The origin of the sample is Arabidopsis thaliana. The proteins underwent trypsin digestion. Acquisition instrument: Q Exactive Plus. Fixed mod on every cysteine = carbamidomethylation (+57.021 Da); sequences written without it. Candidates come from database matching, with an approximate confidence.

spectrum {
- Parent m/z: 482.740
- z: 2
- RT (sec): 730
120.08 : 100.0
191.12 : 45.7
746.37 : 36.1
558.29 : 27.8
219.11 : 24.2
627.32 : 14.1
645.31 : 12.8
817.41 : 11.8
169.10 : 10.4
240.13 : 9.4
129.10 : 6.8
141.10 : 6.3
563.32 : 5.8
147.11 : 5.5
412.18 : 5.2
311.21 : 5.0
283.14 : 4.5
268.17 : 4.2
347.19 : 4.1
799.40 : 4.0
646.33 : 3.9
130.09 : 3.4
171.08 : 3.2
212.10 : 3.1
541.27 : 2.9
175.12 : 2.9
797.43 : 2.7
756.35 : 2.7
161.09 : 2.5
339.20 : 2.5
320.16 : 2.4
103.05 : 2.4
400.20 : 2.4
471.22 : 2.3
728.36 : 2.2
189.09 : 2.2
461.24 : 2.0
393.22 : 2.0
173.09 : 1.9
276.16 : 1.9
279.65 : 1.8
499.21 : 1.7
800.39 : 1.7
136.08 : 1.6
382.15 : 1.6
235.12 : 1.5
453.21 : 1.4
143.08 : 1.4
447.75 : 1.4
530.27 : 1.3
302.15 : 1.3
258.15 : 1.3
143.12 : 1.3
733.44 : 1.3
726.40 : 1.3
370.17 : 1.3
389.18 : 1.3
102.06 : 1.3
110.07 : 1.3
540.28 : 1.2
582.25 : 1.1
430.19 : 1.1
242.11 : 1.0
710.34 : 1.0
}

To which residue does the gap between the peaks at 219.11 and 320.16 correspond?
It works out to 101.05, which fits threonine (T) (residue mass 101.05).

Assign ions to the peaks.
  102.06 imm(E)
  120.08 imm(F)
  129.10 y1-H2O+
  130.09 y1-NH3+
  147.11 y1+
  161.09 int TS-CO
  171.08 int TS-H2O
  173.09 int AT
  189.09 int TS
  191.12 a2+
  212.10 int PN
  219.11 b2+
  258.15 y2-H2O+
  276.16 y2+
  279.65 y5++
  283.14 int PNA
  302.15 b3-H2O+
  320.16 b3+
  347.19 y3+
  370.17 int SPNA
  389.18 b4-H2O+
  400.20 y8-H2O++
  412.18 int PNAE
  461.24 y4+
  540.28 y5-H2O+
  541.27 y5-NH3+
  558.29 y5+
  627.32 y6-H2O+
  645.31 y6+
  728.36 y7-H2O+
  746.37 y7+
  799.40 y8-H2O+
  800.39 y8-NH3+
  817.41 y8+

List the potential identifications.
FATSPNAEK
Confidence: almost certain, 99%
Another precursor seems to contribute: APAVPHM[+15.9949]VK (2+), giving b2+ 169.10, b3+ 240.13, b4+ 339.20, y3+ 393.22, y6+ 726.40, y7+ 797.43